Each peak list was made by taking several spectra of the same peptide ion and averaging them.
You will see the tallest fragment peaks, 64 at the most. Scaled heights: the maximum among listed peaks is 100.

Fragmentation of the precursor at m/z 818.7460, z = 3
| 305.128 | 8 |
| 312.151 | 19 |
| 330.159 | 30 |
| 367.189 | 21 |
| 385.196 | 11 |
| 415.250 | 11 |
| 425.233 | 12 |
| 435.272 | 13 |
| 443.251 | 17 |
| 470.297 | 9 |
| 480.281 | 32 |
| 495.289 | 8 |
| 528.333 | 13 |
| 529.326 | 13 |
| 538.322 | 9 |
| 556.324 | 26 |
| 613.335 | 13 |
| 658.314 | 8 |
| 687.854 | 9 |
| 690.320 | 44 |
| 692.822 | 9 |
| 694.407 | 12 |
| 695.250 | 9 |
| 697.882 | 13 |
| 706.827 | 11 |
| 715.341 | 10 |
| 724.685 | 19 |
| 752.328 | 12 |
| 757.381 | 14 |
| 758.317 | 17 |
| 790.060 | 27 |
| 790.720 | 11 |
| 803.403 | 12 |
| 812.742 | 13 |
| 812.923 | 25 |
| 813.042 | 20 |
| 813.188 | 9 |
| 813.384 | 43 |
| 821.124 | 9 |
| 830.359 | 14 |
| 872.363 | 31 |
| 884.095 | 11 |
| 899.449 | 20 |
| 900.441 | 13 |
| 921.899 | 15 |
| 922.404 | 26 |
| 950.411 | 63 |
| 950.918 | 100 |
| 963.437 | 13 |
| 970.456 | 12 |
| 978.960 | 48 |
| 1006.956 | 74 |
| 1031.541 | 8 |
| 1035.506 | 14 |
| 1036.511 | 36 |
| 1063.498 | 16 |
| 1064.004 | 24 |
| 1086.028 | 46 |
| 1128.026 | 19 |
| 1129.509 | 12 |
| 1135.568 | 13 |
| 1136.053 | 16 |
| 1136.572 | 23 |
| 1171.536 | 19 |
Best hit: SPVTIC[Carbamidomethyl]GDIHGQFHDLLELFR
Estimated probability: 99%
Lower-ranked matches: nothing close
Modified residues: carbamidomethylation on C6
Formula: C110H168N30O32S
Calculated monoisotopic mass: 2453.2162 Da
Fragment annotation: 367.189 -> b4-H2O | 435.272 -> y3 | 480.281 -> b5-H2O | 658.314 -> b6 | 687.854 -> y11^2 | 706.827 -> b13^2 | 715.341 -> b7 | 757.381 -> y19^3 | 812.742 -> precursor-H2O^3 | 812.923 -> y13^2 | 830.359 -> b8 | 970.456 -> y16-NH3^2 | 978.960 -> y16^2 | 1035.506 -> y17^2 | 1086.028 -> y18^2 | 1135.568 -> y19^2 | 1136.053 -> y19^2+i | 1136.572 -> y19^2+2i

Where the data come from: The sample is from Zea mays. Fragmentation technique: CID.